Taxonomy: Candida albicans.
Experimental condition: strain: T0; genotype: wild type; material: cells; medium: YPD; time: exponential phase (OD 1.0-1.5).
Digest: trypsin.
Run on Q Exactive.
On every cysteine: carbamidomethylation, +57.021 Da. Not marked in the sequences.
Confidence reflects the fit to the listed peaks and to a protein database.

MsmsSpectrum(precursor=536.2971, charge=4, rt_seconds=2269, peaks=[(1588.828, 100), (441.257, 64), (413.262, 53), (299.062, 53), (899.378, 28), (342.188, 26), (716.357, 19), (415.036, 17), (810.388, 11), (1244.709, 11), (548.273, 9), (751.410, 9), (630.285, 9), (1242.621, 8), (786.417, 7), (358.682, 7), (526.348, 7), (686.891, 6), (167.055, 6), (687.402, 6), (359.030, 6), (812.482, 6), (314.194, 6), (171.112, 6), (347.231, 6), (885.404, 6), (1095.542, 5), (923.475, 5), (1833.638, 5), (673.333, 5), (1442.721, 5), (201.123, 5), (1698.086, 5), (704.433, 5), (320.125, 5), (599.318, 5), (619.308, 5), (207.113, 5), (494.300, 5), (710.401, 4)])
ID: RGQVISEEQRPGTPLFTVK 0.90
Modifications: none
Molecular formula: C94H156N28O29
Intensity explained: 54%
Bonds covered: 8 of 18
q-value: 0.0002
Species: Candida albicans
Measured neutral mass: 2141.159 Da
Residues the ladder does not order: R1-Q3, E8-T13, P14-L15, T17-K19
Fragment ions:
- y3, 347.23
- y4, 494.30
- y6, 704.43
- y12^2, 686.89
- y13^2, 751.41
- y14, 1588.83
- b3, 342.19
- b4, 441.26
- b16^3, 599.32
- y6-NH3, 687.40
- y14-NH3^2, 786.42
- a3, 314.19
- a4, 413.26
- internal IS, 201.12